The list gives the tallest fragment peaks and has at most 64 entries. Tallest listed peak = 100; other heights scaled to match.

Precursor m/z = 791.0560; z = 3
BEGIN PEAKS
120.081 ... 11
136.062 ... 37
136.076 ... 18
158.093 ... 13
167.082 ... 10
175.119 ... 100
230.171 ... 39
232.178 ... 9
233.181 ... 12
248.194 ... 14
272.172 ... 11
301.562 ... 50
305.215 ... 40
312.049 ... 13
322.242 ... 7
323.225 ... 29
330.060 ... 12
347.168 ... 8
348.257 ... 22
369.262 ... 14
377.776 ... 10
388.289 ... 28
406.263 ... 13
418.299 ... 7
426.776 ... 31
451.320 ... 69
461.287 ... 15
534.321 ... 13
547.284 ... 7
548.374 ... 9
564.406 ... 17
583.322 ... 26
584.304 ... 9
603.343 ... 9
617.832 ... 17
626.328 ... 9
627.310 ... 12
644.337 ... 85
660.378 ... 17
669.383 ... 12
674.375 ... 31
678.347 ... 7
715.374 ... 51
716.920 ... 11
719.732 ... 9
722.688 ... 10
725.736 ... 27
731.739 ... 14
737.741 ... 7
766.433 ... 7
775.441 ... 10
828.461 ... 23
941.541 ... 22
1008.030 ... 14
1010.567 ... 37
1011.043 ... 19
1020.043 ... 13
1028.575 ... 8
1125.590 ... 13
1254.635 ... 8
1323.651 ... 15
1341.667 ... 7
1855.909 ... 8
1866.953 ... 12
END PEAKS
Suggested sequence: [TMTpro]-K[TMTpro]DS[Phospho]EDS[Phospho]LLAPSLGDR
Est. probability: 99%
Modified residues: a TMTpro tag on the N-terminus, a TMTpro tag on K1, phosphorylation on S3 and phosphorylation on S6; Calculated monoisotopic mass: 2370.1366 Da; Explained intensity: 41%; Backbone bonds with an ion: 9 of 14; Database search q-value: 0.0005; Protein match: Erythrocyte membrane protein band 4.1 like 1 (Epb41l1, E9PV14); Residues: 757-771; Protein's organism: Mus musculus; Measured neutral mass: 2370.146 Da; Stretches of unproven order: S3-S6, S11-L12, G13-D14
What each peak is: 158.093 [y1-NH3] | 175.119 [y1] | 305.215 [tag ion] | 347.168 [y3] | 369.262 [b1^2] | 426.776 [b2^2] | 461.287 [b3-H3PO4^2] | 547.284 [y5] | 583.322 [b5-H3PO4^2] | 626.328 [y6-H2O] | 627.310 [y6-NH3] | 644.337 [y6] | 715.374 [y7] | 828.461 [y8] | 941.541 [y9] | 1010.567 [y10-H3PO4] | 1125.590 [y11-H3PO4] | 1254.635 [y12-H3PO4]

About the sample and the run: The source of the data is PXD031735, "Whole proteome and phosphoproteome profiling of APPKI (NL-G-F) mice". The sample originates from Mus musculus. The sample: material: brain. Protein cleavage by trypsin. Instrument = Q Exactive HF; fragmentation = HCD.